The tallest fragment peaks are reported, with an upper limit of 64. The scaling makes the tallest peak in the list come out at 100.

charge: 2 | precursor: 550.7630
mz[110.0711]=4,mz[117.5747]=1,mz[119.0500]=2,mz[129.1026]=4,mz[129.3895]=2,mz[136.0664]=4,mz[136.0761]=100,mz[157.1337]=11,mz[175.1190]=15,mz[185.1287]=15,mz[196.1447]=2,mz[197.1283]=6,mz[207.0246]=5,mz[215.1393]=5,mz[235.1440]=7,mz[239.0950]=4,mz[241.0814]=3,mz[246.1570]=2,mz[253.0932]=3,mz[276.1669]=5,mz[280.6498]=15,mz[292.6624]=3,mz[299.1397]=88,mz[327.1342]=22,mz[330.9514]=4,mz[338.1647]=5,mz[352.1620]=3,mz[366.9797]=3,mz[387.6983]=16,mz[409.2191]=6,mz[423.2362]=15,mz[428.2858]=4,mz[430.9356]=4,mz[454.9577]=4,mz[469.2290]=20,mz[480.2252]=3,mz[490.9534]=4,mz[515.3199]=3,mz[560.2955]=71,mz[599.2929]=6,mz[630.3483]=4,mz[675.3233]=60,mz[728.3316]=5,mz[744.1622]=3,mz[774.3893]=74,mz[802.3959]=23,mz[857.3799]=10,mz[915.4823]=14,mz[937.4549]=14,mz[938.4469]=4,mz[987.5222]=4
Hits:
1. YYVDHFTR, probability 0.99
Monoisotopic mass: 1099.5087 Da
Precursor error: +2.5 ppm
Intensity explained: 74%
Measured neutral mass: 1099.511 Da
Residues the ladder does not order: none
Peaks accounted for: 110.07 -> imm H, 136.08 -> imm Y, 175.12 -> y1, 253.09 -> internal DH, 276.17 -> y2, 280.65 -> y4²⁺, 299.14 -> a2, 327.13 -> b2, 338.16 -> y5²⁺, 352.16 -> internal VDH, 387.70 -> y6²⁺, 423.24 -> y3, 469.23 -> y7²⁺, 560.30 -> y4, 675.32 -> y5, 774.39 -> y6, 937.45 -> y7

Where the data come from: The sample originates from Homo sapiens. The data were collected using HCD fragmentation.